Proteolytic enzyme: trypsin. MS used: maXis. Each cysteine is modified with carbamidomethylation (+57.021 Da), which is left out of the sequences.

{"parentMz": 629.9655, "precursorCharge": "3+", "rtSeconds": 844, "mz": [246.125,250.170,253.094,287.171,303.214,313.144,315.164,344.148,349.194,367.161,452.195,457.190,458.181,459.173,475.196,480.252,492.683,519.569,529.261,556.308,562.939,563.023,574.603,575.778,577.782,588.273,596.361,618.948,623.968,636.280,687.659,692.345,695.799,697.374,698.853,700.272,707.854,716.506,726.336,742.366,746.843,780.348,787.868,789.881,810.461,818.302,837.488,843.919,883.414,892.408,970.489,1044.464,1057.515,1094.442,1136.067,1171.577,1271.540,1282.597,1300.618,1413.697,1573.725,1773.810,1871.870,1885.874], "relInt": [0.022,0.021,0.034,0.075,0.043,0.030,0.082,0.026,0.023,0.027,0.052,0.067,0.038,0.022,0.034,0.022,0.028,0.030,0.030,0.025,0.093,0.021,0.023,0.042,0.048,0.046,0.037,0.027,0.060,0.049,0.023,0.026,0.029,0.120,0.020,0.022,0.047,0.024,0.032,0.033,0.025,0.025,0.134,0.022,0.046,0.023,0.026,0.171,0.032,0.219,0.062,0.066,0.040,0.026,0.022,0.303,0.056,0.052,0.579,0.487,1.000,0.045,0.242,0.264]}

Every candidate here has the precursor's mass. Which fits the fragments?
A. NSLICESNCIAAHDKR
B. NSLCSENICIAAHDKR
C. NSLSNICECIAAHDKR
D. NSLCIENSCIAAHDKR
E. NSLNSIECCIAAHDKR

D, NSLCIENSCIAAHDKR. Totals of matched b and y ions: 12 for A, 11 for B, 9 for C, 16 for D and 9 for E.

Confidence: high, 99%
Peak labels: 1573.725 y13 | 1300.618 y11 | 1413.697 y12 | 1171.577 y10 | 843.919 y14^2 | 697.374 y6 | 562.939 y14^3 | 315.164 b3 | 287.171 a3 | 457.190 b4-H2O | 970.489 y8 | 623.968 prec-H2O^3 | 1282.597 y11-H2O | 577.782 y10-NH3^2 | 588.273 b5 | 810.461 y7 | 1773.810 y15 | 303.214 y2 | 1057.515 y9 | 253.094 HD internal | 475.196 b4 | 529.261 y9^2 | 349.194 y6^2